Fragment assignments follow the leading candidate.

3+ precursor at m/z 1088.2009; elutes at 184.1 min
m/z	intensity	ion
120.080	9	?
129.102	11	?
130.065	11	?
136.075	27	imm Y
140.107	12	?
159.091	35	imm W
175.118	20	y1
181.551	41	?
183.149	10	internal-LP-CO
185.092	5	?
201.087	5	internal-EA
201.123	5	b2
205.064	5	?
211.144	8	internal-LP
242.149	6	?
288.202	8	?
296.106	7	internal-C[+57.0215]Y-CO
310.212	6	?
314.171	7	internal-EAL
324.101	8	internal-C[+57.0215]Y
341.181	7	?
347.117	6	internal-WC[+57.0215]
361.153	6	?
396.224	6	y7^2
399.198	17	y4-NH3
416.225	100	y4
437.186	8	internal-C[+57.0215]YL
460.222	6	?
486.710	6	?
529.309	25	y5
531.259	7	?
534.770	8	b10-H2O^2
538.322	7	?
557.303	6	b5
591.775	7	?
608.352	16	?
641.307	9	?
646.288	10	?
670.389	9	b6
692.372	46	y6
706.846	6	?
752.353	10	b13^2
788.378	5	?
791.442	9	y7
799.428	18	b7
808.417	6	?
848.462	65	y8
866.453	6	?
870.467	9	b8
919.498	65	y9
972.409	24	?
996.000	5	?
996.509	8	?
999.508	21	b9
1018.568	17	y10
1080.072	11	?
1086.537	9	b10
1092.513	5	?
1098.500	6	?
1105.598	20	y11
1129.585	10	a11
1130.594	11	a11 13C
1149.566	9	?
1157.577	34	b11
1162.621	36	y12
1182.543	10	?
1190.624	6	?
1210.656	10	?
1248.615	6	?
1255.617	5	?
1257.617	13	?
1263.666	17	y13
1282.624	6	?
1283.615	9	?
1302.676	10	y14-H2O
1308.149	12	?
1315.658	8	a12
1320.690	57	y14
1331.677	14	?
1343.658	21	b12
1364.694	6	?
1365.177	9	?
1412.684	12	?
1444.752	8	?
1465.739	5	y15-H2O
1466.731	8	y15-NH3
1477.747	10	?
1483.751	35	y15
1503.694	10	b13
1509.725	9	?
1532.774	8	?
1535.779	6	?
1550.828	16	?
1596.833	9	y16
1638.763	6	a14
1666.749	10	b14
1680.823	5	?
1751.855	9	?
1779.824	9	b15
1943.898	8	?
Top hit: SLREALEAESAWC[+57.0215]YLYGTGSVAGVYLPGSR
Estimated confidence: 0.99
PTMs: carbamidomethylation on C13; Monoisotopic mass: 3261.5765 Da; Precursor error: +1.4 ppm; Share of listed intensity explained: 65%; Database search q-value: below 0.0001; Source protein: Plectin (PLEC, Q15149); Protein positions: 3809-3838; Residues whose order the peaks leave open: S1-L2, R3-A5, P27-S29

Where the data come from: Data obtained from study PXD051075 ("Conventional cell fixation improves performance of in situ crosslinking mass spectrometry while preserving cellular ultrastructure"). The study's record names Escherichia coli and Homo sapiens. Live, formaldehyde-fixed or fixed+permeabilized A549 cells labeled with 1 mM NHS ester for 30 min, Tris-quenched, formaldehyde reversed by boiling, SP3 cleanup, trypsin digest, C18 ZipTip; nanoLC C18 50 cm, Orbitrap Eclipse DDA stepped HCD. Sample conditions: strain: A549; material: cells; treatment: 4% formaldehyde fixation; dose: 1 mM labeling reagent; time: 30 min labeling; medium: Ham's F-12K with 10% FBS. The enzyme used for digestion was trypsin. Instrument: Orbitrap Eclipse (fragmentation by HCD).